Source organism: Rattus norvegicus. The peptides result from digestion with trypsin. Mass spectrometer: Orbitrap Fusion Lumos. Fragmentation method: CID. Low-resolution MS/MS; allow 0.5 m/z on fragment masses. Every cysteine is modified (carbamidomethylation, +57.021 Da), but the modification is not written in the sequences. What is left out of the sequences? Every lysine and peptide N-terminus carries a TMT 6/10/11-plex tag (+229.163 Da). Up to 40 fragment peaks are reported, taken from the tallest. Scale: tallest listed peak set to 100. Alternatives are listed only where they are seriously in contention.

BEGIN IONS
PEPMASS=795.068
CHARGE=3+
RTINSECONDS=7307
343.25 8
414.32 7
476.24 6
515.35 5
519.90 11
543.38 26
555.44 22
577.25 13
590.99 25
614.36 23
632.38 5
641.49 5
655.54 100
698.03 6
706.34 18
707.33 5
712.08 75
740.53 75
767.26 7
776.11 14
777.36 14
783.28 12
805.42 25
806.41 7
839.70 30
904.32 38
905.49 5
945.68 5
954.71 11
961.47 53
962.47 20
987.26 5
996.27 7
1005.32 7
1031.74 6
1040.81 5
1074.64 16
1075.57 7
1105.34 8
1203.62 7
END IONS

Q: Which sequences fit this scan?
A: GIGHEEEGAAEIGVVETTAER, probability 0.99

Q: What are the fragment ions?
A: y4 476.24, b8^2 519.90, b9^2 555.44, y5 577.25, b10^2 590.99, b11^2 655.54, y6 706.34, y6 isotope 707.33, b12^2 712.08, b13^2 740.53, y7 805.42, y7 isotope 806.41, b15^2 839.70, b16^2 or y8 904.32, b17-H2O^2 945.68, b17^2 954.71, y9 961.47, y9 isotope 962.47, b19-H2O^2 1031.74, y10 1074.64, y10 isotope 1075.57, b20^2 1105.34, y11 1203.62

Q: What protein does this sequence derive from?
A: Interferon-gamma-inducible GTPase Ifgga3 protein (Ifgga2l1, Q5FVQ6), residues 90 to 110; it is shared, with other genes numbering 1.